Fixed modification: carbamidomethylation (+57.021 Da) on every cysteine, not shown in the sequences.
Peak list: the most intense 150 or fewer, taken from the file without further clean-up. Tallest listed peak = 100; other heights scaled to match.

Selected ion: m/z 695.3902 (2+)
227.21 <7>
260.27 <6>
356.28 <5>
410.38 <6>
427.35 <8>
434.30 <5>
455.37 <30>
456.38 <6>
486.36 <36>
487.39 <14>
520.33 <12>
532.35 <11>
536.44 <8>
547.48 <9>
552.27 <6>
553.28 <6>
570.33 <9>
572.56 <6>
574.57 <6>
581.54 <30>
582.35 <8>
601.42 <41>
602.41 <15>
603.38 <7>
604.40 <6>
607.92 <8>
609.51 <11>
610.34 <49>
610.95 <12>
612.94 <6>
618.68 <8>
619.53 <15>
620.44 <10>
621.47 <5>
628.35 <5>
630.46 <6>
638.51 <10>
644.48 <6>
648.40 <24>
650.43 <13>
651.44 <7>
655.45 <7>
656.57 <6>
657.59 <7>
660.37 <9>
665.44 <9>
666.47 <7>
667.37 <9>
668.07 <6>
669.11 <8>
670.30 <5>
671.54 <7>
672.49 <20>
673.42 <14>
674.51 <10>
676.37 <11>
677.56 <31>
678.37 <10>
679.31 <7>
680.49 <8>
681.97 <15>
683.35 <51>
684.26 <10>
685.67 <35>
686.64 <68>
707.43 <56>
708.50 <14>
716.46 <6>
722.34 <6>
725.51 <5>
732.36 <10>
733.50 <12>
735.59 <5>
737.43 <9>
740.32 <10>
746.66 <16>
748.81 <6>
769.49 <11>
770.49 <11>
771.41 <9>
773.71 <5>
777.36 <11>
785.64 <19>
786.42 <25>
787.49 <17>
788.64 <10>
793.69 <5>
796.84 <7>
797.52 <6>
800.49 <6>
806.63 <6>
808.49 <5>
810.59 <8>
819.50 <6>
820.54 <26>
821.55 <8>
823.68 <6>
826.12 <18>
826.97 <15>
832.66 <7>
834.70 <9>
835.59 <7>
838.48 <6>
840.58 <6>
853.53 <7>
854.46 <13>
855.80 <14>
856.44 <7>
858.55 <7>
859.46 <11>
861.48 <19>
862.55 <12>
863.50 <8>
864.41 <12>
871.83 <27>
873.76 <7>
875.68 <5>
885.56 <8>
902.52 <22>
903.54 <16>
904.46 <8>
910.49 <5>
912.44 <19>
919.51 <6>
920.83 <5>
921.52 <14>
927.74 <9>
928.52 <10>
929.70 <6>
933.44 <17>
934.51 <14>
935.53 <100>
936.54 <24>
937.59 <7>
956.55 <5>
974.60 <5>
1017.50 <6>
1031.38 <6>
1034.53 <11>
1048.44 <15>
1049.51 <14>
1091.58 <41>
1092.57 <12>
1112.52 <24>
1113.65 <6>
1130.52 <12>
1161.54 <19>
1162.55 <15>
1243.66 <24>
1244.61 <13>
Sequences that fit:
#1 GLQGVDLGNYLIK (0.99)
Intensity explained: 35%
Bonds covered: 11 of 12
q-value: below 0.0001
Neutral mass: 1388.766 Da
Order taken from the database: G1-L2
Annotated peaks:
y2: 260.27
a5: 427.35
b5: 455.37
b5 iso1: 456.38
y4: 536.44
b6-H2O: 552.27
b6: 570.33
y11++: 610.34
y5: 650.43
y5 iso1: 651.44
b7-H2O: 665.44
b7: 683.35
b7 iso1: 684.26
precursor-H2O++: 686.64
y6: 707.43
y6 iso1: 708.50
b8-H2O: 722.34
b8: 740.32
y7: 820.54
y7 iso1: 821.55
b9: 854.46
y8: 935.53
y8 iso1: 936.54
b10: 1017.50
y9: 1034.53
y10: 1091.58
y10 iso1: 1092.57
b11-H2O: 1112.52
b11: 1130.52
b12: 1243.66
b12 iso1: 1244.61

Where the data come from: This one is from Magallana gigas. Sample details: material: gill mitochondria; extract: phosphoprotein-enriched mitochondrial proteins. Protease: trypsin. The fragment scans are low resolution (about ±0.5 m/z).